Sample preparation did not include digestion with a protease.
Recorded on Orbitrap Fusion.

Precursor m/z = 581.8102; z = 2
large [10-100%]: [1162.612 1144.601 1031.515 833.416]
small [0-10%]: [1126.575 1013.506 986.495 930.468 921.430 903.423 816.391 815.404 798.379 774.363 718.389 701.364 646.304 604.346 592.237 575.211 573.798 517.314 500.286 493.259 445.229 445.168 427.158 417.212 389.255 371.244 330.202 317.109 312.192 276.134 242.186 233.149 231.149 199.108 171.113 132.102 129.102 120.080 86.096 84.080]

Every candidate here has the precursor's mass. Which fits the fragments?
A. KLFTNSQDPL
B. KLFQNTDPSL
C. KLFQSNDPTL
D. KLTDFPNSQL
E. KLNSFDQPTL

C, i.e. KLFQSNDPTL.

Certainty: confident
Fragment annotation: y_1 at 132.102; y_2 at 233.149; y_3 at 330.202; y_4 at 445.229; y_6 at 646.304; y_7 at 774.363; y_8 at 921.430; b_2 at 242.186; b_3 at 389.255; b_4 at 517.314; b_5 at 604.346; b_6 at 718.389; b_7 at 833.416; b_7^2+ at 417.212; b_8 at 930.468; b_9 at 1031.515; y_3-H2O at 312.192; y_8-H2O at 903.423; b_3-H2O at 371.244; b_4-NH3 at 500.286; b_6-NH3 at 701.364; b_7-H2O at 815.404; b_7-NH3 at 816.391; b_9-H2O at 1013.506; p at 1162.612; internal PT-CO at 171.113; internal PT at 199.108; internal FQ at 276.134; internal SND at 317.109; internal QSND at 445.168; imm(K-NH3) at 84.080; imm(L/I) at 86.096; imm(F) at 120.080